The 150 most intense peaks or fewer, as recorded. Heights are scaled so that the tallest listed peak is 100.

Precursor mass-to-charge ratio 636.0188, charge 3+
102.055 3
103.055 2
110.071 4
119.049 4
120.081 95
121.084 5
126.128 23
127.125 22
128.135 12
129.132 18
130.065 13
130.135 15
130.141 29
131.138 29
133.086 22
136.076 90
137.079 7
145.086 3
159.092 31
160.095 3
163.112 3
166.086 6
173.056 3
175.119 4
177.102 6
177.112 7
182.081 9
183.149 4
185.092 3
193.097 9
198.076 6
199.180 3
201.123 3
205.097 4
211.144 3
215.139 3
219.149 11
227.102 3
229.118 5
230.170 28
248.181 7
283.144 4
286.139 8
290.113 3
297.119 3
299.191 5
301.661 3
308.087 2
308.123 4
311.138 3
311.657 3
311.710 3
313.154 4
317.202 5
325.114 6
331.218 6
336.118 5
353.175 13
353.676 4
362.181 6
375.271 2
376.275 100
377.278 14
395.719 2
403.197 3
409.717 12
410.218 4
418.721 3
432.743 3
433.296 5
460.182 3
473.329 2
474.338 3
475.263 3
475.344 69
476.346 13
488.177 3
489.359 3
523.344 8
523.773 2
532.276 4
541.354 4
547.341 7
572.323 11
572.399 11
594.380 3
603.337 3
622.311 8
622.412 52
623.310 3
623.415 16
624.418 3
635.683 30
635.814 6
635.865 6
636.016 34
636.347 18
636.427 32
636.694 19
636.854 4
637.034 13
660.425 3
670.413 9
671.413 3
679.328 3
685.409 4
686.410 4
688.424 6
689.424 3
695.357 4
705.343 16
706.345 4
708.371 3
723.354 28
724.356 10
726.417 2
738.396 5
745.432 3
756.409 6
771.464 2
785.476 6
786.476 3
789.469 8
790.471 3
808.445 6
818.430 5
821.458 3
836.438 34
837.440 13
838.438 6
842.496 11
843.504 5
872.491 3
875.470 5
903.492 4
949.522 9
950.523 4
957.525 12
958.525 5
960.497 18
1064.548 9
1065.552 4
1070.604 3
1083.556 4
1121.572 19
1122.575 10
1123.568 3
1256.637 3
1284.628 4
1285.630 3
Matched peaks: 376.275 is y1 +K[+229.1629]; 475.344 is y2 +V; 622.412 is y3 +F; 311.710 is y3²⁺; 785.476 is y4 +Y; 842.496 is y5 +G; 957.525 is y6 +D; 1070.604 is y7 +I; 622.311 is b3 +[+229.1629]-C[+47.9847]IQ; 723.354 is b4 +T; 836.438 is b5 +L; 949.522 is b6 +I; 1064.548 is b7 +D; 1121.572 is b8 +G; 1284.628 is b9 +Y; 705.343 is b4-H2O; 818.430 is b5-H2O; 695.357 is a4; 808.445 is a5; 1256.637 is a9; 636.016 is p³⁺; 173.056 is internal DG; 201.123 is internal ID-CO; 215.139 is internal TL; 229.118 is internal ID; 283.144 is internal YF-CO; 286.139 is internal IDG; 311.138 is internal YF; 336.118 is internal DGY; 120.081 is imm. F; 136.076 is imm. Y; 230.170 is intact tag; 126.128 is reporter ion; 127.125 is reporter ion; 128.135 is reporter ion; 129.132 is reporter ion; 130.135 is reporter ion; 130.141 is reporter ion; 131.138 is reporter ion; 121.084 is imm. F iso1; 137.079 is imm. Y iso1; 377.278 is y1 iso1; 476.346 is y2 iso1; 623.310 is b3 iso1; 623.415 is y3 iso1; 624.418 is y3 iso2; 636.347 is p³⁺ iso1; 706.345 is b4-H2O iso1; 724.356 is b4 iso1; 786.476 is y4 iso1; 837.440 is b5 iso1; 838.438 is b5 iso2; 843.504 is y5 iso1; 950.523 is b6 iso1; 958.525 is y6 iso1; 1065.552 is b7 iso1; 1122.575 is b8 iso1; 1285.630 is b9 iso1
Peptide: [+229.1629]-C[+47.9847]IQTLIDGYFVK[+229.1629], 85%; else something unlisted, 15%
Modifications: a TMT 6/10/11-plex tag on the N-terminus, trioxidation on C1 and a TMT 6/10/11-plex tag on K12; Molecular formula: C81[13C]8H142N16[15N]2O25S; Error: +1.2 ppm; Protein's organism: Oceanidesulfovibrio marinus; Residues whose order the peaks leave open: C1-Q3

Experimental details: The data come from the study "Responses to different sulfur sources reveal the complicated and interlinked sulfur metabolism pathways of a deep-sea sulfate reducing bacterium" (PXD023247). The sample comes from Oceanidesulfovibrio marinus. Sample conditions: run type: fraction series; strain: CS1; material: cells. Enzyme: trypsin. These are HCD spectra acquired on Q Exactive Plus.